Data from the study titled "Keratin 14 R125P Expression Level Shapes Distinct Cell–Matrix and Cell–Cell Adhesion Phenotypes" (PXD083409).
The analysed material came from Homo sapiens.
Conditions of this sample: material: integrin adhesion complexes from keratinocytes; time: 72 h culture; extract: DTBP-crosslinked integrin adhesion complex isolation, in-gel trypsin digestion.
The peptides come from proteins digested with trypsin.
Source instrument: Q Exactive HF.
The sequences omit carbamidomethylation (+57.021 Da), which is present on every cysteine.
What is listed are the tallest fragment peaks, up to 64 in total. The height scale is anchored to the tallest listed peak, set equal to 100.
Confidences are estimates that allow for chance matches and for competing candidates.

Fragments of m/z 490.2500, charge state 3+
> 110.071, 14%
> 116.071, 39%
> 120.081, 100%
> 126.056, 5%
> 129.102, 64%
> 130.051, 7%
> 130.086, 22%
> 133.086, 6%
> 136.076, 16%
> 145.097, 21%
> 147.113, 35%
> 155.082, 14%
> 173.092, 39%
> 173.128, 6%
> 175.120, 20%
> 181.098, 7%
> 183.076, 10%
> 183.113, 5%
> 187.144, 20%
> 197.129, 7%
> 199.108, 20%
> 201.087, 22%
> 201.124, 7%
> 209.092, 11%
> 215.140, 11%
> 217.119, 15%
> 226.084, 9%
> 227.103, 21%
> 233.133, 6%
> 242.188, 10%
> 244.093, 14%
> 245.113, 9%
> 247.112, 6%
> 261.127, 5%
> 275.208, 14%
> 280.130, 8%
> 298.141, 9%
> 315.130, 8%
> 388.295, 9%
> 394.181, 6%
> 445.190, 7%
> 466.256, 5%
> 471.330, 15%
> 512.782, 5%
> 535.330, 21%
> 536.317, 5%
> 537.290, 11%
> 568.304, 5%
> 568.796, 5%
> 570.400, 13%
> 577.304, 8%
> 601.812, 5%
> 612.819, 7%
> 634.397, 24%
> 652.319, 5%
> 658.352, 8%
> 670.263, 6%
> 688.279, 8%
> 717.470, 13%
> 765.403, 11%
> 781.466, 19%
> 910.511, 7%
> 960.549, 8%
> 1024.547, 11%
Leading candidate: (ac)-TTAENEFVM(ox)LKK - 0.90
PTMs: acetylation on the N-terminus and oxidation on M9 | Chemical formula: C64H105N15O22S | Protein match: Keratin, type II cytoskeletal 5 (KRT5, P13647) | Taxon: Homo sapiens | Observed mass: 1467.728 Da
Labelled peaks:
a1	116.071
imm. F	120.081
y1-H2O	129.102
y1-NH3	130.086
int. TA-CO	145.097
y1	147.113
int. TA-H2O	155.082
int. TA	173.092
int. AE-H2O	183.076
int. AE	201.087
a2	217.119
int. EN-H2O	226.084
b2-H2O	227.103
int. M(ox)L-CO	233.133
int. LK	242.188
int. EN	244.093
b2	245.113
int. VM(ox)	247.112
int. M(ox)L	261.127
y2	275.208
b3-H2O	298.141
int. AEN	315.130
y3	388.295
int. FVM(ox)	394.181
b4	445.190
y4-CH4SO	471.330
y8^2+	512.782
y4	535.330
y9-H2O^2+	568.304
y9-NH3^2+	568.796
y5-CH4SO	570.400
y9^2+	577.304
y10^2+	612.819
y5	634.397
b6-H2O	670.263
b6	688.279
y6-CH4SO	717.470
y6	781.466
y7	910.511
y8-CH4SO	960.549
y8	1024.547